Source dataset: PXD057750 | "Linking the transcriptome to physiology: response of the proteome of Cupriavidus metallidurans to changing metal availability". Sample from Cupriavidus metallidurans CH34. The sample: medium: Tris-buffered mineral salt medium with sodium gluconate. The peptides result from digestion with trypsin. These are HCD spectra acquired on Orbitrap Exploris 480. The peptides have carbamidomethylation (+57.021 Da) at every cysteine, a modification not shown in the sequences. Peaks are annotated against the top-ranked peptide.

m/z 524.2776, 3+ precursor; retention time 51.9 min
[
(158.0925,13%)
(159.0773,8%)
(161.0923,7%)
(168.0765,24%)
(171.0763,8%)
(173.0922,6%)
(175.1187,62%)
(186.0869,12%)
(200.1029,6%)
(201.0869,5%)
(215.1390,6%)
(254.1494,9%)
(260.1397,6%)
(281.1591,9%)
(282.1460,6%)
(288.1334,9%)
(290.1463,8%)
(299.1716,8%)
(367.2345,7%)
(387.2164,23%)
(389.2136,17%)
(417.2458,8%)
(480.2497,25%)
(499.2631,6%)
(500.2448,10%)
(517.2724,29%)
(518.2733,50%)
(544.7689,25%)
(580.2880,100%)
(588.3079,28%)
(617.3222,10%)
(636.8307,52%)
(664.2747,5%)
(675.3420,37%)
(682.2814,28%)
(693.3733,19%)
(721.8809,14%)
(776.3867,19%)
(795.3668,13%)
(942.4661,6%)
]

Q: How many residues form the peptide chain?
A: It contains 14 residues.

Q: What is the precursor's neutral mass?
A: (m/z − 1.00728) × 3 = 1569.811 Da.

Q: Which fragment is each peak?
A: 158.09 -> a2; 168.08 -> b2-18; 173.09 -> internal AE-28; 175.12 -> y1; 186.09 -> b2; 201.09 -> internal AE; 281.16 -> b3-18; 282.15 -> b3-17; 299.17 -> b3; 387.22 -> y6(2+); 417.25 -> y3; 480.25 -> y8(2+); 518.27 -> precursor-18(3+); 544.77 -> y9(2+); 580.29 -> y10(2+); 617.32 -> y5; 636.83 -> y11(2+); 693.37 -> y12(2+); 721.88 -> y13(2+); 942.47 -> y8-17

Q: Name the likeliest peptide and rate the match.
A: QGIIAEADRAEIER
Match confidence: 0.99

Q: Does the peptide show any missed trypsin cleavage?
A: Total missed: 1 (after R9).